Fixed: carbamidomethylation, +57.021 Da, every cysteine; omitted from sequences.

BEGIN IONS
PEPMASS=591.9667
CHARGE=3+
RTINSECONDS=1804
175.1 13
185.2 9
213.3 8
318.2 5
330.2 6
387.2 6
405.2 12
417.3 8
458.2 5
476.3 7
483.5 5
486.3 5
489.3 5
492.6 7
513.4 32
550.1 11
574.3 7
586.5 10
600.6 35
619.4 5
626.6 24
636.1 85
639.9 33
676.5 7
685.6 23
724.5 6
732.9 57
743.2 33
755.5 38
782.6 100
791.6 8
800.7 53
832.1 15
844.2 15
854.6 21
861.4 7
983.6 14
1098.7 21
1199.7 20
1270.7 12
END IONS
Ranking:
1. SSDDVATDEVELPIKR: high
PTMs: none | Molecular formula: C74H124N20O30 | Calculated mass: 1772.8792 Da | Error: -0.5 ppm | Matched intensity: 63% | Cleavages seen: 11 of 15 | Stretches of unproven order: S2-D3, P13-R16
Fragment matches: 175.1 [y1+ or b2+], 405.2 [b4+], 476.3 [a5+], 483.5 [y8-H2O++], 486.3 [b5-H2O+], 492.6 [y8++], 513.4 [y4+], 550.1 [y9++], 600.6 [y10++], 626.6 [y5+], 636.1 [y11++], 676.5 [y12-H2O++], 685.6 [y12++], 743.2 [y13++], 755.5 [y6+], 791.6 [b15-H2O++ or y14-H2O++], 800.7 [y14++ or b15++], 844.2 [y15++], 854.6 [y7+], 983.6 [y8+], 1098.7 [y9+], 1199.7 [y10+], 1270.7 [y11+]

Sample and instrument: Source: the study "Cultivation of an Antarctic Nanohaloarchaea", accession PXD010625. Conditions of this sample: run type: fraction series; organism: Candidatus Nanohaloarchaeum antarcticus with Halorubrum lacusprofundi (enrichment co-culture); material: cells (whole cell protein extract); extract: SDS-PAGE gel slice, in-gel trypsin digest; fraction: gel slice 95-175 kDa. Digested with trypsin. Mass spectrometer: Orbitrap Fusion Lumos. The fragment scans are low resolution (about ±0.5 m/z).